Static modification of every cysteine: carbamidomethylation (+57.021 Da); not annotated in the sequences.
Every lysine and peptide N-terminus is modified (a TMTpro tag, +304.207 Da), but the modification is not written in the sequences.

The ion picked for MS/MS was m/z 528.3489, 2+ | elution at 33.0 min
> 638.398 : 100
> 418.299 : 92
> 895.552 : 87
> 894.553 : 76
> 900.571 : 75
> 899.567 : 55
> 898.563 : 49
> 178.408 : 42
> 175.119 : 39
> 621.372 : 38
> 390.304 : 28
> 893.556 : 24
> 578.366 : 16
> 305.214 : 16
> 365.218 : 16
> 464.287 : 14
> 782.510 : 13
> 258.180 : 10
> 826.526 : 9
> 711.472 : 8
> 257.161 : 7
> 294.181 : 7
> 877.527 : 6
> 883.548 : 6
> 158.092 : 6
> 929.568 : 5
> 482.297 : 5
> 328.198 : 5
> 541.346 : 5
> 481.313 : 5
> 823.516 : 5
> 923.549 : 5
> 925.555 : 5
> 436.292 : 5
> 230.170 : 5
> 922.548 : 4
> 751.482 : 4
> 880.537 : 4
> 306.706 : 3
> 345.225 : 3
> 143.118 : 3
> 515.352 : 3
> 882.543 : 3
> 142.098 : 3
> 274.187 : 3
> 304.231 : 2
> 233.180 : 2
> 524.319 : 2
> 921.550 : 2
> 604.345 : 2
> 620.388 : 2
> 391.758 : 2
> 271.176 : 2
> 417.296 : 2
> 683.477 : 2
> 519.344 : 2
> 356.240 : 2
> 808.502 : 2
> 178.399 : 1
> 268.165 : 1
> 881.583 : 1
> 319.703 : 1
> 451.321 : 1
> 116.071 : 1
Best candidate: IPPVAVR (prob. 70%); else LPPVAVR (prob. 30%)
Mass alone cannot separate the I and L versions.
Fragment annotation (first sequence): 175.119 is y1, 274.187 is y2, 345.225 is y3, 541.346 is y5, 271.176 is y5++, 638.398 is y6, 319.703 is y6++, 418.299 is b1, 515.352 is b2, 711.472 is b4, 782.510 is b5, 881.583 is b6, 158.092 is y1-NH3, 257.161 is y2-NH3, 328.198 is y3-NH3, 524.319 is y5-NH3, 621.372 is y6-NH3, 390.304 is a1, 683.477 is a4, 519.344 is parent-H2O++, 268.165 is int(PVA), 294.181 is int(PPV), 365.218 is int(PPVA), 464.287 is int(PPVAV), 305.214 is intact tag

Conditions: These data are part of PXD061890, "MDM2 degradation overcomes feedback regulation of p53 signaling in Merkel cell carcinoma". The specimen is from Homo sapiens. Protease: trypsin. Acquired on Orbitrap Fusion Lumos with HCD.